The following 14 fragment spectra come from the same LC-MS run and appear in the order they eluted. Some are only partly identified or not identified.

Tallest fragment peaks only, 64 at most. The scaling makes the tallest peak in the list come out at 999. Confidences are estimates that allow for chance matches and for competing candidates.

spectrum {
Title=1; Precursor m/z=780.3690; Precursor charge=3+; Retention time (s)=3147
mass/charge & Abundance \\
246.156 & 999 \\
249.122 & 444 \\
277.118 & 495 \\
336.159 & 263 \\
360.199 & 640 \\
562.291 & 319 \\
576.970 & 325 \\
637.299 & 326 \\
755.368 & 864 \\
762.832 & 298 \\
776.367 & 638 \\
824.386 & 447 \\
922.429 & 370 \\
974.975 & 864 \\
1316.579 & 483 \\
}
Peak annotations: a2 249.122; b2 277.118; y3 360.199; y13^2 755.368; y7 776.367; y17^2 974.975
Rank 1: FENPDQVPHHAYKPFGN[+0.9840]GQR
ID confidence: 90%
Modified residues: deamidation on N17; Protein match: Bifunctional cytochrome P450/NADPH--P450 reductase (BATR1942_01195, A0ABN3Z921); Precursor neutral mass: 2338.085 Da

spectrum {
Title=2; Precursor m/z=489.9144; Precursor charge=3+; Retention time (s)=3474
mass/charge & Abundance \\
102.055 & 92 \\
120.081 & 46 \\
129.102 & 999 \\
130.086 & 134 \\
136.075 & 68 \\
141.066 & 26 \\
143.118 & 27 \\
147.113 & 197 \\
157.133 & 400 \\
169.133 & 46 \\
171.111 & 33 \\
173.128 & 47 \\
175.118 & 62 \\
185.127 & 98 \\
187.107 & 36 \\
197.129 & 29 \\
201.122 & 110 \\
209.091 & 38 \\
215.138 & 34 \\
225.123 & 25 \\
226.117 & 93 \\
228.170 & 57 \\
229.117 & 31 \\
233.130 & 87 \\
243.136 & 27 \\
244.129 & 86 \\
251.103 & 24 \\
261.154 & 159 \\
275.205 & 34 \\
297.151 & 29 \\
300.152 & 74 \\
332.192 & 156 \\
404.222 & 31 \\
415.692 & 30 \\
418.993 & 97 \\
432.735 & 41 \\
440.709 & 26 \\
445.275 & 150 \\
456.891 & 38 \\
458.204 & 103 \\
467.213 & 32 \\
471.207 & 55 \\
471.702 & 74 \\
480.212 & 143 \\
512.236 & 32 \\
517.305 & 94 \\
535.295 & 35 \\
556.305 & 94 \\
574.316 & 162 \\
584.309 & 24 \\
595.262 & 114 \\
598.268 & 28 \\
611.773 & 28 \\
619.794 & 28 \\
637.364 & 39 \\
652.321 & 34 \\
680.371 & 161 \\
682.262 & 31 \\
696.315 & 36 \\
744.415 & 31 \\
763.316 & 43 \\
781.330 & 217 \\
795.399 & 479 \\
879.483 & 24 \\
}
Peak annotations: imm(E) 102.055; y1-H2O 129.102; y1-NH3 130.086; y1 147.113; b2 228.170; y2-NH3 244.129; y2 261.154; internal EGI 300.152; y3 332.192; y4 445.275; y12^3 456.891; b9^2 512.236; y5-H2O 556.305; y5 574.316; b5 595.262; y11-H2O^2 611.773; y7 744.415; b7-H2O 763.316; b7 781.330
Rank 1: VKDIDEGIELANK plus an aluminium ion in place of three protons (+23.958 Da), site not determined
ID confidence: 90%
Protein match: Malonate-semialdehyde dehydrogenase (iolA, A0ABN3Z6U2); Precursor neutral mass: 1466.721 Da

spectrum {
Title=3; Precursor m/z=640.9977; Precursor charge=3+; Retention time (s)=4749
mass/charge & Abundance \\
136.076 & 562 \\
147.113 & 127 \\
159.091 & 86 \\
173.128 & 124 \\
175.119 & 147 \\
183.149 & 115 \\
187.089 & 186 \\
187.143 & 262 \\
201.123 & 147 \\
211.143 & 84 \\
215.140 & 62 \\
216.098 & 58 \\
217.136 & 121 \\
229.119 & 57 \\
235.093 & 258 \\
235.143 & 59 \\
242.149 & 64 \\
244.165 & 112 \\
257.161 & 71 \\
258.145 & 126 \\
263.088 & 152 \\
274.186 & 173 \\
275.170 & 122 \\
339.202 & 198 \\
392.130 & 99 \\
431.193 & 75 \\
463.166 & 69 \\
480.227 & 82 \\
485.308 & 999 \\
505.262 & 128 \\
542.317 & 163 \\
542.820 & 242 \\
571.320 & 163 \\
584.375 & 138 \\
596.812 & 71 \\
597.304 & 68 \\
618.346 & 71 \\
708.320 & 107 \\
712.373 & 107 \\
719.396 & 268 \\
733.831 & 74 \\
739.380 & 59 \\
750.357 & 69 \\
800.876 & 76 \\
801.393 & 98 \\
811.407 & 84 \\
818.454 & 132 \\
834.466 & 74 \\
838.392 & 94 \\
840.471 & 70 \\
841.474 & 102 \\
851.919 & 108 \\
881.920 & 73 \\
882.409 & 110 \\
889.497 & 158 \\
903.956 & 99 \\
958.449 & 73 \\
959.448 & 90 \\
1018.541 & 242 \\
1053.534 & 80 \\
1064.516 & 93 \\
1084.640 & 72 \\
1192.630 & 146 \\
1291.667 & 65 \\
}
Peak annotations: imm(Y) 136.076; y1 147.113; imm(W) 159.091; a2 173.128; b2 201.123; y2-H2O 257.161; y2-NH3 258.145; y2 275.170; internal PLQ 339.202; y4 485.308; y5 584.375; y10^2 596.812; y12^2 739.380; y7 834.466; y14-NH3^2 851.919; y15^2 903.956; y9 1064.516; y10 1192.630; y11 1291.667
Rank 1: LSQNWVKDDSYVPLQK at M+1
ID confidence: 65%
Could also be: LSQN[+0.9840]WVKDDSYVPLQK (prob. 20%); other (prob. 15%)
Protein match: serine-type D-Ala-D-Ala carboxypeptidase (BATR1942_20790, A0ABN3ZKG2); Precursor neutral mass: 1919.971 Da (M+1 peak)

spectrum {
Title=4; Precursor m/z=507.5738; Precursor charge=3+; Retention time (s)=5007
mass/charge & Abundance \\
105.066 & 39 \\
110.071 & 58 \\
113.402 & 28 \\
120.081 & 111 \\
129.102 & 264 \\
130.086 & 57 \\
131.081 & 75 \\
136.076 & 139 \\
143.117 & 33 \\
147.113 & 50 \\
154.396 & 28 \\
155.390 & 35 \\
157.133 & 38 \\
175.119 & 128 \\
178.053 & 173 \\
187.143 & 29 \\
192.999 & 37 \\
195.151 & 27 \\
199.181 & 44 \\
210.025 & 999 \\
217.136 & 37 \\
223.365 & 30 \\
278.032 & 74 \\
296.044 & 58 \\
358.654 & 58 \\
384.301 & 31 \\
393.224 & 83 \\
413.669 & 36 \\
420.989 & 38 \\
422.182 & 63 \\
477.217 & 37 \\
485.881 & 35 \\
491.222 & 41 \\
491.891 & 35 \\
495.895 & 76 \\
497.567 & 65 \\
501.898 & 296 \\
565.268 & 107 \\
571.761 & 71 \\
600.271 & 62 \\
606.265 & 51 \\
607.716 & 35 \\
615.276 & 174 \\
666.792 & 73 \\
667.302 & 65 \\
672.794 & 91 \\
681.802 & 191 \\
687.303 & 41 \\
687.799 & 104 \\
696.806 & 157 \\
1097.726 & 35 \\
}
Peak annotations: imm(F) 120.081; imm(Y) 136.076; y1 175.119; y3 393.224; b7-NH3^2 413.669; b7^2 422.182; y4-NH3 491.222; prec-NH3^3 501.898; y5 565.268; y10^2 571.761; y11-H2O^2 606.265; y11^2 615.276; y12-H2O^2 687.799; y12^2 696.806
Rank 1: KYSPISELGDFAR plus a calcium ion in place of two protons (+37.947 Da), site not determined
ID confidence: 90%
Protein match: Transcriptional regulator for sigma-G-dependent genes (BATR1942_18890, A0ABM5M3G8); Precursor neutral mass: 1519.700 Da

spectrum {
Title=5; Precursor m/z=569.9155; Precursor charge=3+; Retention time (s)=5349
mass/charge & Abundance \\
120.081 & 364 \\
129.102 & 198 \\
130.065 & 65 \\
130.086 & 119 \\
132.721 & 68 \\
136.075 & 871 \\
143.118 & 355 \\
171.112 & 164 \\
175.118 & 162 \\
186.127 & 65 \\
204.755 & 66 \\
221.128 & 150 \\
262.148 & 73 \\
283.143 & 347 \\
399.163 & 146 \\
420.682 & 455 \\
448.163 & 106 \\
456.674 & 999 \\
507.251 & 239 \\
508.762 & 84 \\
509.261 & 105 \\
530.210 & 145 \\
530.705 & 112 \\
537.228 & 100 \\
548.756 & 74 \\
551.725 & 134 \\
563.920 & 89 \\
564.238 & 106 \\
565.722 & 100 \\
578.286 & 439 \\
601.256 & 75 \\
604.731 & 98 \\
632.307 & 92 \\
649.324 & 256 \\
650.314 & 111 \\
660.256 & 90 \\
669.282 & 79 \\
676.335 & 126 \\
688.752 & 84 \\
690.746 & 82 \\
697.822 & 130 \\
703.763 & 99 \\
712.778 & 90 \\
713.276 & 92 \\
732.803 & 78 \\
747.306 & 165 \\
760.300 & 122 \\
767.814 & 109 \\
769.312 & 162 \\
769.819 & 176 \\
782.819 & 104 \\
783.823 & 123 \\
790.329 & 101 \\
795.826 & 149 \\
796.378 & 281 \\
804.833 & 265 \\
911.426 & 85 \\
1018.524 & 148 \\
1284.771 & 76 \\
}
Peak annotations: imm(F) 120.081; a2 143.118; b2 171.112; y1 175.118; y2 262.148; y5 507.251; prec-NH3^3 564.238; y6 578.286; y7 649.324; y12-H2O^2 660.256; y13-H2O^2 703.763; y13^2 712.778; y13^2 M+1 713.276; y14^2 769.312; y14^2 M+1 769.819; y15-H2O^2 795.826; y15^2 804.833; y9 911.426
Rank 1: VALSEMQDFAAGTSSR, carrying a calcium ion in place of two protons (+37.947 Da) at an undetermined site
ID confidence: 90%
Protein match: Glycerol-3-phosphate dehydrogenase (BATR1942_02250, A0ABM5LUL1); Precursor neutral mass: 1706.725 Da

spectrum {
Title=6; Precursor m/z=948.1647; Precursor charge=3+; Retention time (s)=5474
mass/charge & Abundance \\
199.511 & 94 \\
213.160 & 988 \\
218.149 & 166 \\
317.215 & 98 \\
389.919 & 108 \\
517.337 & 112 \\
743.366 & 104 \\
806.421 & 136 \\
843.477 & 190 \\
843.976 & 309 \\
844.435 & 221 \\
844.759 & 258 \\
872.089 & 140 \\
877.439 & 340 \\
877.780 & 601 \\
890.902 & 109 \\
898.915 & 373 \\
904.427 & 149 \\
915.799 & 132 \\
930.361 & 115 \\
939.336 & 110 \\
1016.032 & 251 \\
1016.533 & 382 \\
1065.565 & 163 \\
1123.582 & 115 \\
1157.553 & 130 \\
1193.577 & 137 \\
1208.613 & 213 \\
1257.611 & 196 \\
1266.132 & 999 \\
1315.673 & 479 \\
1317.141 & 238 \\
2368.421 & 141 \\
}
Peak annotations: b2 213.160; y2 218.149; y3 317.215; y5 517.337; y15^2 843.477; y15^2 M+1 843.976; y24^3 877.439; y24^3 M+1 877.780; y18^2 1016.032; y18^2 M+1 1016.533; y19^2 1065.565; b11 1157.553; y22^2 1208.613; y23-NH3^2 1257.611; y23^2 1266.132; y24^2 1315.673
Rank 1: VLVN[+0.9840]GNDVTEDIRKDEVSNQVSIVAK
ID confidence: 85%
Could also be: other (prob. 15%)
Modified residues: deamidation on N4; Protein match: Cytidylate kinase (cmk, A0ABM5LY80); Precursor neutral mass: 2841.472 Da

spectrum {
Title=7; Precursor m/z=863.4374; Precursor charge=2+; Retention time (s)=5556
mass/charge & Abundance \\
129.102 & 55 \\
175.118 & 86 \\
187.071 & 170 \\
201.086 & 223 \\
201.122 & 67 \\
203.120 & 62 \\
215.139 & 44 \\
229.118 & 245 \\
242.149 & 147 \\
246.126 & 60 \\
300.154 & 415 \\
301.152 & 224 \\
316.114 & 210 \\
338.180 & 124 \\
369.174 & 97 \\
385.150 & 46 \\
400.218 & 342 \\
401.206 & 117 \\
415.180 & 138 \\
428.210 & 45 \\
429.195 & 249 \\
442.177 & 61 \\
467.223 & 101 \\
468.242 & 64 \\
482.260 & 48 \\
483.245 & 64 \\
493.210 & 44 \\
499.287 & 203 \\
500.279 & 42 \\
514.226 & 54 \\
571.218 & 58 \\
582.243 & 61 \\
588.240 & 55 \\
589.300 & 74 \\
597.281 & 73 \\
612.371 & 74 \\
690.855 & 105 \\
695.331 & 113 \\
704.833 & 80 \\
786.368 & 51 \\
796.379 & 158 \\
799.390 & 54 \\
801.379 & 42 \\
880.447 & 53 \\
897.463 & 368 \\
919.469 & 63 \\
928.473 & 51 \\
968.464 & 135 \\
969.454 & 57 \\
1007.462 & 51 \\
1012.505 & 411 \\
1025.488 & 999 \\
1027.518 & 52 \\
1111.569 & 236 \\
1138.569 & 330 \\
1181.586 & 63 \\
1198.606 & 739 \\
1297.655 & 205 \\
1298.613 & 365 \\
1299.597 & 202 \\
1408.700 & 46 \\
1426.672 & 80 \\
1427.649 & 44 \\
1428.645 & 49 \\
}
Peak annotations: y1-H2O 129.102; internal DA 187.071; internal AE 201.086; a2 201.122; b2 229.118; b3 300.154; y3 301.152; internal DAE 316.114; y4 400.218; internal DAEV 415.180; b4 429.195; y5-NH3 482.260; y5 499.287; b6-H2O 597.281; y6 612.371; y9-NH3 880.447; y10 1012.505; y11 1111.569; y12-NH3 1181.586; y12 1198.606; y13 1297.655; b14-NH3 1408.700
Rank 1: LDAEVSVDGNNLVVN[-17.0265]GK
ID confidence: 75%
Could also be: other (prob. 25%)
Precursor neutral mass: 1724.860 Da

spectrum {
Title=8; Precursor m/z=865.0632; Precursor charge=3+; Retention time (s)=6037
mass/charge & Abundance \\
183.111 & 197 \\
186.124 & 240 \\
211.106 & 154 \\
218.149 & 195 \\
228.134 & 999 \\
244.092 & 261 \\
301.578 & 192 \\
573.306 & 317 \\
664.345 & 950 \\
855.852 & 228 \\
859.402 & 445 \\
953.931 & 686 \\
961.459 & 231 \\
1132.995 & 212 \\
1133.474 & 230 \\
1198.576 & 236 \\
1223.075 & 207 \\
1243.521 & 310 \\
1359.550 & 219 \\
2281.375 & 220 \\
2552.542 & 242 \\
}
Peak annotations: b2-NH3 211.106; y2 218.149; b2 228.134; internal NE 244.092; y5 664.345; y16^2 953.931; y19^2 1132.995; y9 1198.576
Rank 1: LNVNEDPVC[+57.0215]GSAHC[+57.0215]NFIPYWAK at M+2
ID confidence: 50%
Could also be: LNVN[+0.9840]EDPVC[+57.0215]GSAHC[+57.0215]NFIPYWAK at M+1 (prob. 35%)
Protein match: PhzF family phenazine biosynthesis protein (BATR1942_00215, A0ABM5LT84); Precursor neutral mass: 2592.168 Da (M+2 peak)

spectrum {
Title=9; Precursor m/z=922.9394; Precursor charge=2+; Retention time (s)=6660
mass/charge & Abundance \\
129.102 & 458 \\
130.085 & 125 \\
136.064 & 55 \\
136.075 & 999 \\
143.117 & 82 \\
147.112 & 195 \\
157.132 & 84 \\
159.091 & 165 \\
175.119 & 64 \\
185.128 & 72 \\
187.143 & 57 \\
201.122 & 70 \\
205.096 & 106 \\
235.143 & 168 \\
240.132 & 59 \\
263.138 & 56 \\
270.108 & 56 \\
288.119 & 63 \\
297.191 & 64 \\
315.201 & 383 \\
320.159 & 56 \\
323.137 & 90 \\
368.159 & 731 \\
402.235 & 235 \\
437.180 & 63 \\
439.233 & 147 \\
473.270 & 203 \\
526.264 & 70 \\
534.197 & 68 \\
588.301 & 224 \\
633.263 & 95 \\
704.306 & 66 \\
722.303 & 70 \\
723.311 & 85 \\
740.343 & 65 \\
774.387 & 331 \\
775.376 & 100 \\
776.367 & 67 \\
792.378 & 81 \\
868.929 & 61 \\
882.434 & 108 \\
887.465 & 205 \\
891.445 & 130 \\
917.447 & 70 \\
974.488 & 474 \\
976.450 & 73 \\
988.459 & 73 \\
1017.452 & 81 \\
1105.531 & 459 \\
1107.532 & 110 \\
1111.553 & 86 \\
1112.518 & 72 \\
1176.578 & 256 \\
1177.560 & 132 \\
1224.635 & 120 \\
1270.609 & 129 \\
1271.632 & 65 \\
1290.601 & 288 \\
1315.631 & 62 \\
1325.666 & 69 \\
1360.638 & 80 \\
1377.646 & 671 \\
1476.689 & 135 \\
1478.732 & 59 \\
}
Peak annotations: y1-H2O 129.102; y1-NH3 130.085; imm(Y) 136.075; y1 147.112; imm(W) 159.091; y2-NH3 201.122; b2 205.096; internal YV-CO 235.143; internal YV 263.138; y3-H2O 297.191; y3 315.201; internal GYV 320.159; b3 368.159; y4 402.235; y5 473.270; y6 588.301; b7-NH3 722.303; b7-NH3 M+1 723.311; y7 774.387; y8 887.465; y9 974.488; y10 1105.531; y11 1176.578; y12 1290.601; y13-NH3 1360.638; y13 1377.646; y14 1476.689
Rank 1: FGYVSNAMSLWDASPAK at M+1
ID confidence: 99%
Modified residues: none; Protein match: UV DNA damage endonuclease (uvsE, A0ABM5M215); Precursor neutral mass: 1843.864 Da (M+1 peak)

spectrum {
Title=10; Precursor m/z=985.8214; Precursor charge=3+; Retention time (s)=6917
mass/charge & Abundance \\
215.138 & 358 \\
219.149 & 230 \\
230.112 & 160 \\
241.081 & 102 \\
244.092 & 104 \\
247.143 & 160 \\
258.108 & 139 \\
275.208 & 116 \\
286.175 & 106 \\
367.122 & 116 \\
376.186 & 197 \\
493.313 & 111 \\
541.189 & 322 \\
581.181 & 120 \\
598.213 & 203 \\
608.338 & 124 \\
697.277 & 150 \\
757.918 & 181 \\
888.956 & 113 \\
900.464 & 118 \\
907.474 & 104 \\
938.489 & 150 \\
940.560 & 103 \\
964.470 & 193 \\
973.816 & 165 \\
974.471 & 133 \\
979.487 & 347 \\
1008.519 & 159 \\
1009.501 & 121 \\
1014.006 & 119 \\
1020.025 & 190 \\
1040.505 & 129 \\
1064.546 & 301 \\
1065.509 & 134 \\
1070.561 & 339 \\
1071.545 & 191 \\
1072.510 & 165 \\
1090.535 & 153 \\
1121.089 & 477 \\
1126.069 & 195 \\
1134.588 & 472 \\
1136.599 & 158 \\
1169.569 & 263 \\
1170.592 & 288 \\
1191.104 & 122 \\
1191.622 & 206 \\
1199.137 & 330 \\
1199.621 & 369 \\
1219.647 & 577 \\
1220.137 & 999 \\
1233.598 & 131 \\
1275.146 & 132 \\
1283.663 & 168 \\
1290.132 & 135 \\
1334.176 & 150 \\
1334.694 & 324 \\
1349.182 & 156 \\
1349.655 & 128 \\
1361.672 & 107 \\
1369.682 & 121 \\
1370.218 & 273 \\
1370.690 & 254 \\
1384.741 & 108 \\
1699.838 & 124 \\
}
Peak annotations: a2 230.112; b2-NH3 241.081; b2 258.108; y2 275.208; internal TAL 286.175; y4 493.313; b5-NH3 541.189; b6-NH3 598.213; y5 608.338; b7-NH3 697.277; y8 907.474; y17^2 964.470; prec-H2O^3 979.487; y9 1008.519; b10-H2O 1009.501; y18^2 1014.006; y19^2 1064.546; y20^2 1121.089; y22^2 1199.137; y25^2 1349.182; y12 1384.741; y15 1699.838
Rank 1: QEGNEGVLTVEVDAETFKTALDDAFKK at M+1
ID confidence: 30%
Could also be: Q[+0.9840]EGNEGVLTVEVDAETFKTALDDAFKK (prob. 30%); QEGN[+0.9840]EGVLTVEVDAETFKTALDDAFKK (prob. 25%)
Protein match: Trigger factor (tig, A0ABM5LZT8); Precursor neutral mass: 2954.442 Da (M+1 peak)

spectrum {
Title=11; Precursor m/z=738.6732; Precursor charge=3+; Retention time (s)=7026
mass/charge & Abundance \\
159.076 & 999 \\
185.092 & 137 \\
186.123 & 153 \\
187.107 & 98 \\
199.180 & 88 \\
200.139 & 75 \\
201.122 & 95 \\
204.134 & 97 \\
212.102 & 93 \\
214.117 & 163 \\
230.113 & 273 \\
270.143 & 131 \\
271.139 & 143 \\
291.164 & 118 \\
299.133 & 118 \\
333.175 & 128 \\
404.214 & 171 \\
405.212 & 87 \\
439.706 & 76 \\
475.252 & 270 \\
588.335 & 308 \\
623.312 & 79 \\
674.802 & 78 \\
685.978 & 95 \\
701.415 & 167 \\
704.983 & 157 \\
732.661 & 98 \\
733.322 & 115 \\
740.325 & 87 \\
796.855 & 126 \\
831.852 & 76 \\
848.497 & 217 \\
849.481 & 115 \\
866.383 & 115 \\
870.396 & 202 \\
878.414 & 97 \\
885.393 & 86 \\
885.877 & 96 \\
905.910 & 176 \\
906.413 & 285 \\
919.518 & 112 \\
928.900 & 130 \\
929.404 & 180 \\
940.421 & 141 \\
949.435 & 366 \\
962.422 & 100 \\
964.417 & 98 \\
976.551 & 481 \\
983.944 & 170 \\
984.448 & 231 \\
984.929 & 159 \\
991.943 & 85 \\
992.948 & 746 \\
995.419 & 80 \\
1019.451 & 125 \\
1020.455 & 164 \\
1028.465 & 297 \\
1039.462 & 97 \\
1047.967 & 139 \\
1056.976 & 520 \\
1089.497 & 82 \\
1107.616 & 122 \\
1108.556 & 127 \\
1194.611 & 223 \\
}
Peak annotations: b2 159.076; y2-H2O 186.123; y2-NH3 187.107; y2 204.134; b3-H2O 212.102; b3 230.113; y3 291.164; b4-H2O 299.133; y4 405.212; y6 623.312; y20^3 685.978; y21^3 704.983; prec-H2O^3 732.661; y14^2 740.325; y15^2 796.855; y16^2 870.396; y17^2 905.910; y17^2 M+1 906.413; y18-H2O^2 940.421; y18^2 949.435; y19-H2O^2 983.944; y19-NH3^2 984.448; y19^2 992.948; y20-H2O^2 1019.451; y20^2 1028.465; y21-H2O^2 1047.967; y21^2 1056.976
Rank 1: TGASSAFLGYLIEGGEAFNSGK plus a calcium ion in place of two protons (+37.947 Da), site not determined
ID confidence: 90%
Protein match: Dipeptide ABC transporter (Dipeptide-binding lipoprotein) (BATR1942_04165, A0ABM5LVM4); Precursor neutral mass: 2212.998 Da

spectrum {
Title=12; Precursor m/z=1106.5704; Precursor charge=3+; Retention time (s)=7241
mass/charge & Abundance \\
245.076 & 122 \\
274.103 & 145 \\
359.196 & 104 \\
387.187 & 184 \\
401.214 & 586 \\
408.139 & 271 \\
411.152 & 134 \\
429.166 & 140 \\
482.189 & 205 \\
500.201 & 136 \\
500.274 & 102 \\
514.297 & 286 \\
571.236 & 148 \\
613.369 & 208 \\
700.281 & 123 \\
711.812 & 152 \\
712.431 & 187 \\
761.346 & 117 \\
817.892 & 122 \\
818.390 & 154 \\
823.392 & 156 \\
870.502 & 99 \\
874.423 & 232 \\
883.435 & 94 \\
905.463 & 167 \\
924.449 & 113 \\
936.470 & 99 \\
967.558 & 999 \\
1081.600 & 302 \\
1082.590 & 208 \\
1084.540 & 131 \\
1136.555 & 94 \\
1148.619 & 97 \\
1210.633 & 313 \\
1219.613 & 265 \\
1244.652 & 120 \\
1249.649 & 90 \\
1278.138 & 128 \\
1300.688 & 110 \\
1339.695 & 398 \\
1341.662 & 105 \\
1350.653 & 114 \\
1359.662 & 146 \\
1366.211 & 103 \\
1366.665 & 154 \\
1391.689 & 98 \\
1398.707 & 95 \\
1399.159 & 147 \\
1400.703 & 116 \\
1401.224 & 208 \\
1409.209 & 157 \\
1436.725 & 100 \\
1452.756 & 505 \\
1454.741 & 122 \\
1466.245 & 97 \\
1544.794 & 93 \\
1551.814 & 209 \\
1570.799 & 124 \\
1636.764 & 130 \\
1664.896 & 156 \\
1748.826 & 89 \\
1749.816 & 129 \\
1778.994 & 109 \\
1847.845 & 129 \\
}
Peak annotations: y3 401.214; b4-NH3 429.166; b5-NH3 500.201; y4 514.297; b6-NH3 571.236; y5 613.369; b7-NH3 700.281; b14-H2O^2 711.812; y6 712.431; b15-H2O^2 761.346; b16-H2O^2 817.892; b16-NH3^2 818.390; y8 870.502; b17-H2O^2 874.423; b17^2 883.435; b18-NH3^2 924.449; y9 967.558; y10 1081.600; y11 1210.633; y24^2 1300.688; y12 1339.695; y13 1452.756; y14 1551.814; y15 1664.896; b17-NH3 1748.826; b17-NH3 M+1 1749.816
Rank 1: QTDTAAELTADGEHVLLVLEENPSAVVLPER at M+1
ID confidence: 90%
Modified residues: none; Protein match: Catechol-2,3-dioxygenase subunit (BATR1942_01735, A0ABM5LTY2); Precursor neutral mass: 3316.689 Da (M+1 peak)

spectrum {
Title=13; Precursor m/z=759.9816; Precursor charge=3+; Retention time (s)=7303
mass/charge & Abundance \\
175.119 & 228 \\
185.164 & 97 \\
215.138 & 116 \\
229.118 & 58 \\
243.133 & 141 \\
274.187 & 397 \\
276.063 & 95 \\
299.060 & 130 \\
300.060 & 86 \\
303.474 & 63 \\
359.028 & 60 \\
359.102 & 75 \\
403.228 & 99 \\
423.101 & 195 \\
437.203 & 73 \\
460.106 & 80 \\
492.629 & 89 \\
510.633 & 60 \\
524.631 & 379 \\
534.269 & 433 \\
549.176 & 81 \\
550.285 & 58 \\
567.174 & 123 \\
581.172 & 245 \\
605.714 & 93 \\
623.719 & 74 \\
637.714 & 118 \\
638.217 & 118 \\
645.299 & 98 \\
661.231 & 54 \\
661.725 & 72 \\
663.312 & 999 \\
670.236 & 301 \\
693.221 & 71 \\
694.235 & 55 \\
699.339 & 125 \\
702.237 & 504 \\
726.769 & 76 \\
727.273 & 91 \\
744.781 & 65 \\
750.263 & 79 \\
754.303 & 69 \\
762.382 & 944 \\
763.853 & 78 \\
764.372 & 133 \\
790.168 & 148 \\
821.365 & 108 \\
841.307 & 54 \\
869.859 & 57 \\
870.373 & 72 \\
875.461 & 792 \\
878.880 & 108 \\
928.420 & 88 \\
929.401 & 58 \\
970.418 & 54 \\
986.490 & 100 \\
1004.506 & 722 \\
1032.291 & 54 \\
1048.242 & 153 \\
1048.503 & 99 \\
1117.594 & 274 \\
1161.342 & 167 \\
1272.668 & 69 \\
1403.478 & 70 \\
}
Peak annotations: y1 175.119; internal EL-CO 215.138; internal VE 229.118; internal EL 243.133; y2 274.187; b2 276.063; b3-CH4SO 359.102; y3 403.228; b3 423.101; y4 534.269; y9-H2O^2 550.285; y5-H2O 645.299; y5 663.312; prec-NH3^3 754.303; y6 762.382; b6 790.168; y13^2 821.365; y14-NH3^2 870.373; y7 875.461; y14^2 878.880; y15^2 928.420; y8-H2O 986.490; y8 1004.506; b8 1048.242; y9 1117.594; b9 1161.342; b11 1403.478
Rank 1: C[+57.0215]DM[+15.9949]VDDEELLELVEMEVR and a calcium ion in place of two protons (+37.947 Da), position not fixed by the fragments
ID confidence: 90%
Protein match: Elongation factor Tu (tuf, A0ABN3ZL50); Precursor neutral mass: 2276.923 Da

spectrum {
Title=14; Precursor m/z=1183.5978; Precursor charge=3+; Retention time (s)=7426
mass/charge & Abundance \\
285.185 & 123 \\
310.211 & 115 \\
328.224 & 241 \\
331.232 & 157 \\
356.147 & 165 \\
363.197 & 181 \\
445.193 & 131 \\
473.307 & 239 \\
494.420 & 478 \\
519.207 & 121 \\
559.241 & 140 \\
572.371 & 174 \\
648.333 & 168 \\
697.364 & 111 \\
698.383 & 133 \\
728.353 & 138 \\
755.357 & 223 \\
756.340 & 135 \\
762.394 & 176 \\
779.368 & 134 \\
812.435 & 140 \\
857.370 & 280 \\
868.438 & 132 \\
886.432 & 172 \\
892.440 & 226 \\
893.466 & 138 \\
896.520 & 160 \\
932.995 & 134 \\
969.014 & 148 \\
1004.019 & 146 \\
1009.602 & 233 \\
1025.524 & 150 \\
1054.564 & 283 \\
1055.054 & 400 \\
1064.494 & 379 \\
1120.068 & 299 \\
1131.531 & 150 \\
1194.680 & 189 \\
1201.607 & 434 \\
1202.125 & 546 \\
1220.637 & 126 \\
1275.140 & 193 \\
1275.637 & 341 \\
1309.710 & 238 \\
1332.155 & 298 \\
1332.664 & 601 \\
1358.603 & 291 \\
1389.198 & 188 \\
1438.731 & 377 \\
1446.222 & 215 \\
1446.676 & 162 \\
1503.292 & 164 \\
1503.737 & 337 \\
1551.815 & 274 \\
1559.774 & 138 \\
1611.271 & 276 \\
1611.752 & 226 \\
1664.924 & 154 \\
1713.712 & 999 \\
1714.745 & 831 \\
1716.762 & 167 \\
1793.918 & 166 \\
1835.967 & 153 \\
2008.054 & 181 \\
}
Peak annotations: b3-H2O 310.211; b3 328.224; y3 331.232; y5 473.307; y6 572.371; b7-NH3 755.357; b8-NH3 868.438; y18^2 932.995; y20^2 1004.019; y21^2 1054.564; y22^2 1120.068; y12 1194.680; y23^2 1201.607; y24^2 1275.140; y24^2 M+1 1275.637; y13 1309.710; y25^2 1332.664; y26^2 1389.198; y14 1438.731; y27^2 1446.222; y15 1551.815; y30^2 1611.271; y16 1664.924
Rank 1: TIISENNLN[+0.9840]FYMTAAAELLEDHDAVTVVAAAIK
ID confidence: 65%
Could also be: TIISENN[+0.9840]LNFYMTAAAELLEDHDAVTVVAAAIK (prob. 20%)
Protein match: DEAD-box ATP-dependent RNA helicase CshA (cshA, A0ABM5M4I0); Precursor neutral mass: 3547.772 Da

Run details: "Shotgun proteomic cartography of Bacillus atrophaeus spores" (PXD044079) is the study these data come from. Sample origin: Bacillus atrophaeus ATCC 9372. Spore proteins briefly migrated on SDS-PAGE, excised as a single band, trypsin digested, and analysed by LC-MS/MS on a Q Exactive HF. The sample: strain: ATCC 9372; material: spores; extract: SDS-PAGE single band, trypsin digest. Digestion: trypsin. These spectra were measured on Q Exactive HF.